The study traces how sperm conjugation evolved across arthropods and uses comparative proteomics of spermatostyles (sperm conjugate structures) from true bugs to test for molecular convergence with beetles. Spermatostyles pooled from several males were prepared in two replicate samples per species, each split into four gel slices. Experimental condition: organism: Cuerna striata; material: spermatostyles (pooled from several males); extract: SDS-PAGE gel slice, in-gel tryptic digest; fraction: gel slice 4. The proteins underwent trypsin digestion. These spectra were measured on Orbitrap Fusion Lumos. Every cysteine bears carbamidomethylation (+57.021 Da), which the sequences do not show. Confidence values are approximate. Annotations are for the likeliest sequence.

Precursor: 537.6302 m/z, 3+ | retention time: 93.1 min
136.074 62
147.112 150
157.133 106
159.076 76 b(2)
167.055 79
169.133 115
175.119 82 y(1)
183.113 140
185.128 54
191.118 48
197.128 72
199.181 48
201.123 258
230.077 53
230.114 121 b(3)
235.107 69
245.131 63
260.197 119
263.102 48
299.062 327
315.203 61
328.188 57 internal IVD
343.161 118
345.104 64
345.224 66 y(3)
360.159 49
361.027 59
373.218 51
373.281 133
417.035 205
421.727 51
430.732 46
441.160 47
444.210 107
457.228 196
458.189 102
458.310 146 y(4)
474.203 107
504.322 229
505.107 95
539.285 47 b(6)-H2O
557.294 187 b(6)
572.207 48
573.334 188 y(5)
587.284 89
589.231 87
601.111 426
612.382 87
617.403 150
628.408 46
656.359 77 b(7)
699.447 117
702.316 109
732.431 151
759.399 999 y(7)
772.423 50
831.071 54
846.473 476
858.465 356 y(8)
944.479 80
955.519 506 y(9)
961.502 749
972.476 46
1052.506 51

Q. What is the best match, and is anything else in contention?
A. TGAIVDVPVGEDLLGR, probability 99%